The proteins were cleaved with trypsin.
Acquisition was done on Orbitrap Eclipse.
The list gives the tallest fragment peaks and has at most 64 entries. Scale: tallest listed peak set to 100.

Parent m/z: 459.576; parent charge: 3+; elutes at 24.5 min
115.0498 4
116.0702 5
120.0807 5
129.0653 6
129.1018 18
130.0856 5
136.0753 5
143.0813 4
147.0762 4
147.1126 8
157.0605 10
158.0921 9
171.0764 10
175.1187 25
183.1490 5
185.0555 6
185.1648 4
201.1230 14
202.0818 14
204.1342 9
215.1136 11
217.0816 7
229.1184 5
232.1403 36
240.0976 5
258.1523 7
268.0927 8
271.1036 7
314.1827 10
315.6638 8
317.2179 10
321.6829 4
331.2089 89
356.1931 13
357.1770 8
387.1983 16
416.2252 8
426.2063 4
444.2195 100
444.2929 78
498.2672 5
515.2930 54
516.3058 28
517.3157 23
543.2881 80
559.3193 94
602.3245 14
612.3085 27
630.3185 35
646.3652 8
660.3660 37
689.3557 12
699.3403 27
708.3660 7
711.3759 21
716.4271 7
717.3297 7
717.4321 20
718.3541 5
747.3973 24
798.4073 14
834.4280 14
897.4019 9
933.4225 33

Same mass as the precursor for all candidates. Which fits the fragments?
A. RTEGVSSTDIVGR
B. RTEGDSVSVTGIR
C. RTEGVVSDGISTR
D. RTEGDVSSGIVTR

The answer is A.

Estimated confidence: 99%
What each peak is: 158.0921 is y1-NH3 | 175.1187 is y1 | 201.1230 is internal-DI-CO | 215.1136 is y2-NH3 | 217.0816 is internal-TD | 229.1184 is internal-DI | 232.1403 is y2 | 258.1523 is b2 | 314.1827 is y3-NH3 | 315.6638 is b6++ | 321.6829 is y6-H2O++ | 331.2089 is y3 | 387.1983 is b3 | 416.2252 is a4 | 426.2063 is b4-H2O | 444.2195 is b4 | 444.2929 is y4 | 515.2930 is a5 | 543.2881 is b5 | 559.3193 is y5 | 602.3245 is a6 | 612.3085 is b6-H2O | 630.3185 is b6 | 660.3660 is y6 | 699.3403 is b7-H2O | 747.3973 is y7 | 834.4280 is y8 | 933.4225 is b9